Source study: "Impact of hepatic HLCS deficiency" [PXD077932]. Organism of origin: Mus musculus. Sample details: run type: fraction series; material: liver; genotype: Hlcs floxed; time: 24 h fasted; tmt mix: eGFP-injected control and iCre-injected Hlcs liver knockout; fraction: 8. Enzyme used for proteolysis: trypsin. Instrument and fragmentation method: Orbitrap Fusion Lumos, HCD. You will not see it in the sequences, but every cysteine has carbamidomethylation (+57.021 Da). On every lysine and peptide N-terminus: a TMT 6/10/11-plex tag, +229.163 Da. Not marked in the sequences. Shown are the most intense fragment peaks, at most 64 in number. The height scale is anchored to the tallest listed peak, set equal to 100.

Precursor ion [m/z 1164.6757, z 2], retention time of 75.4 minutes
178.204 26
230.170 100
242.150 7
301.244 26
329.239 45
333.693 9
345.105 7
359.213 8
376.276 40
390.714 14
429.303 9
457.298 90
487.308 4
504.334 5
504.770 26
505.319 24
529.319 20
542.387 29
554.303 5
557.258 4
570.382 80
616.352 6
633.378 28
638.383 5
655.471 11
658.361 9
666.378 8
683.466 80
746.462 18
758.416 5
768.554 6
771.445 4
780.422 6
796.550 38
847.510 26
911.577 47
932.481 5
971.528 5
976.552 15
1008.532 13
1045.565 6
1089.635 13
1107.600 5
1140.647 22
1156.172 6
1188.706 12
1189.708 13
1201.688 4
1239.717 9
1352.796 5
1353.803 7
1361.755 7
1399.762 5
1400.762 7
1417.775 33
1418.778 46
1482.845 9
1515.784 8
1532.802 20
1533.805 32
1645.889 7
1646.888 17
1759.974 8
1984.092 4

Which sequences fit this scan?
VQLLLN[+0.9840]GGDVLETLQEK
Confidence: very strong, 99%
Competing matches: none found

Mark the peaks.
intact tag (230.170), int. QL (242.150), a1 (301.244), b1 (329.239), int. N[+0.9840]GGD (345.105), y1 (376.276), a2 (429.303), b2 (457.298), y2-H2O (487.308), y2 (505.319), a3 (542.387), b3 (570.382), y3-NH3 (616.352), y3 (633.378), a4 (655.471), b4 (683.466), y4 (746.462), a5 (768.554), b5 (796.550), y5 (847.510), b6 (911.577), y6 (976.552), y7 (1089.635), b9 (1140.647), prec-NH3 2+ (1156.172), y8 (1188.706), y8 isotope (1189.708), b10 (1239.717), b11 (1352.796), b11 isotope (1353.803), y11-H2O (1399.762), y11-H2O isotope (1400.762), y11 (1417.775), y11 isotope (1418.778), y12-NH3 (1515.784), y12 (1532.802), y12 isotope (1533.805), y13 (1645.889)

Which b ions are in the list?
b1, b2, b3, b4, b5, b6, b9, b10 and b11.

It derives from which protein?
Glutamate--cysteine ligase catalytic subunit (Gclc, P97494), residues 65 to 81.